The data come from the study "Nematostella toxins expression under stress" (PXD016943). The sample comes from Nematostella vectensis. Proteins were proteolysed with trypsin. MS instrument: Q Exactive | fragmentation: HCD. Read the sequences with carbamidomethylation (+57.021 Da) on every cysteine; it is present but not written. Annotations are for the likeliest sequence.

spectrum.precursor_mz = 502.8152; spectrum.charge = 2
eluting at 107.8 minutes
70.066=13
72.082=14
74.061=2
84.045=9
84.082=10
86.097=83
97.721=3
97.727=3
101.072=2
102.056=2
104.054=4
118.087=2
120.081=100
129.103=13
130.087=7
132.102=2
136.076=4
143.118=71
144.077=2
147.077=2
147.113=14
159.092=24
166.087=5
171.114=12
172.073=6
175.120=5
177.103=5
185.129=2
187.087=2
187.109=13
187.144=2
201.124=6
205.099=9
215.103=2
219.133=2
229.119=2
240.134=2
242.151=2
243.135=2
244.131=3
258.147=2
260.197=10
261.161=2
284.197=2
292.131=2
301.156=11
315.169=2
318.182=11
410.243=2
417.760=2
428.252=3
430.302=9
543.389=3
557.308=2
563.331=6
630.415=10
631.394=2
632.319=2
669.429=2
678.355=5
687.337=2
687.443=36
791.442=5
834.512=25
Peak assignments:
147.11	y1+
260.20	y2+
430.30	y4+
543.39	y5+
630.42	y6+
687.44	y7+
834.51	y8+
417.76	y8++
171.11	b2+
318.18	b3+
129.10	y1-H2O+
130.09	y1-NH3+
669.43	y7-H2O+
557.31	b6-H2O+
143.12	a2+
177.10	int. FG-CO
201.12	int. SI
205.10	int. FG
240.13	int. GSI-H2O
258.15	int. GSI
261.16	int. LF
284.20	int. IGI
292.13	int. FGS
315.17	int. GSIG
84.08	immonium K-NH3
86.10	immonium L/I
120.08	immonium F
Sequences that fit:
* GLFGSIGIIK, probability 0.99
Modifications: none | Formula: C48H81N11O12 | Monoisotopic mass: 1003.6066 Da | Error: +9.2 ppm | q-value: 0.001 | Protein match: Uncharacterized protein (NEMVEDRAFT_v1g237806, A7RF99) | Location: 238-247 | Organism: Nematostella vectensis | Residues the ladder does not order: G1-L2, G7-I8